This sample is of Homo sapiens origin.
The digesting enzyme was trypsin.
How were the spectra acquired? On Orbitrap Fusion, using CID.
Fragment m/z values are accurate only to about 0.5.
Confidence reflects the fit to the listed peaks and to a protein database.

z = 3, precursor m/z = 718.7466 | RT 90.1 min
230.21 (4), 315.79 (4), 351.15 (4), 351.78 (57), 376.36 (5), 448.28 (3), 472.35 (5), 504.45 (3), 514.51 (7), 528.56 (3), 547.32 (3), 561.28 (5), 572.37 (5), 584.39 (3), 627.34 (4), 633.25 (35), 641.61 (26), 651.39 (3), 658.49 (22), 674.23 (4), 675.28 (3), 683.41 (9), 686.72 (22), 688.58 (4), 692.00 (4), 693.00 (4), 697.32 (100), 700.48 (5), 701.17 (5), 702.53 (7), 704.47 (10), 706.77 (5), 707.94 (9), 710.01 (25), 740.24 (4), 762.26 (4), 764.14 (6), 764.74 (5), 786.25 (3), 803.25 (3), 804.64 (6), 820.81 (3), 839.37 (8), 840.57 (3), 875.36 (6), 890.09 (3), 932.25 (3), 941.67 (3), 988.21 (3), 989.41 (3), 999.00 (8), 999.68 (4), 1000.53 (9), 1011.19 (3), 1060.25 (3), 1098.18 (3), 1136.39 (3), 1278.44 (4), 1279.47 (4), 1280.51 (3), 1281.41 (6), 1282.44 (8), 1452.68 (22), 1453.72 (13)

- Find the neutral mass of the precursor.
  M = (m/z − 1.00728) × 3 = 2153.218 Da.

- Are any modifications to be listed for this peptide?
  Affirmative: a TMT 6/10/11-plex tag on the N-terminus and a TMT 6/10/11-plex tag on K1.

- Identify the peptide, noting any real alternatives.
  (tmt)-K(tmt)DPSGLSGDVLINGAPR [near certain]

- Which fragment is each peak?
  351.78 b2(2+)
472.35 b5(2+)
572.37 b7(2+)
627.34 y6
658.49 b9(2+)
702.53 b2
707.94 b10(2+)
839.37 y8
840.57 y8 isotope
1452.68 y15
1453.72 y15 isotope